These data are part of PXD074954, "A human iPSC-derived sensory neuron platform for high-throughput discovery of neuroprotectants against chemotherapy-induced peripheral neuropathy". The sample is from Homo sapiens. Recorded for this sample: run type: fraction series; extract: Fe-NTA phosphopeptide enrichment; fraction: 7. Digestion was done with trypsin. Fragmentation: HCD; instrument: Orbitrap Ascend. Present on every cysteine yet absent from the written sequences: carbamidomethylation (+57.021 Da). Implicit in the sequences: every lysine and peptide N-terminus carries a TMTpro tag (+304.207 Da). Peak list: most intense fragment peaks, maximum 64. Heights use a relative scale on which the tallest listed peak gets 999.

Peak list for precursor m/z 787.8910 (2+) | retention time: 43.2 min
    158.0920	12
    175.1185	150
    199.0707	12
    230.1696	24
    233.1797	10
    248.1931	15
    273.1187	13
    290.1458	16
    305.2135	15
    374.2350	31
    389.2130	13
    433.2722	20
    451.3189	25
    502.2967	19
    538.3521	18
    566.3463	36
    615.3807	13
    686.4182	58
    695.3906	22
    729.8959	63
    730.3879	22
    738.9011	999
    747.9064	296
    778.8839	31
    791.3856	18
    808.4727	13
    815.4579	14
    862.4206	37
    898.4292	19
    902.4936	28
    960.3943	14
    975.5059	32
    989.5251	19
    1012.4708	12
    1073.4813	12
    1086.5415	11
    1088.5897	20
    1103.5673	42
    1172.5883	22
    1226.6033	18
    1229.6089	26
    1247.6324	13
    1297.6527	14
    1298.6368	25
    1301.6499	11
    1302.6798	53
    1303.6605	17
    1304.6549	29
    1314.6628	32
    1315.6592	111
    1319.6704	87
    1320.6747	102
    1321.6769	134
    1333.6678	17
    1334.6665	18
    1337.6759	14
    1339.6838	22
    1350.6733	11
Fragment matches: 175.1185 -> y1 +R, 290.1458 -> y2 +D, 389.2130 -> y3 +V, 502.2967 -> y4 +L, 615.3807 -> y5 +L, 686.4182 -> y6 +A, 815.4579 -> y7 +E, 902.4936 -> y8 +S, 989.5251 -> y9 +S, 1103.5673 -> y10 +N, 960.3943 -> b6, 1073.4813 -> b7 +L, 158.0920 -> y1-NH3, 273.1187 -> y2-NH3, 1086.5415 -> y10-NH3, 791.3856 -> b5-H3PO4, 862.4206 -> b6-H3PO4, 975.5059 -> b7-H3PO4, 1088.5897 -> b8-H3PO4, 1302.6798 -> b10-H3PO4, 738.9011 -> prec-H3PO4^2, 778.8839 -> prec-H2O^2, 305.2135 -> whole tag
Suggested sequence: S(+79.97)NSSEALLVDR
Chance of being right: 0.99
Modified residues: phosphorylation on S1
Molecular formula: C56[13C]7H109N16[15N]2O26P
Bond coverage: 10 of 10
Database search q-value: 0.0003
Protein: Coiled-coil domain-containing protein 120 (CCDC120, Q96HB5)
Protein positions: 358-368
Taxon: Homo sapiens
Neutral mass: 1573.767 Da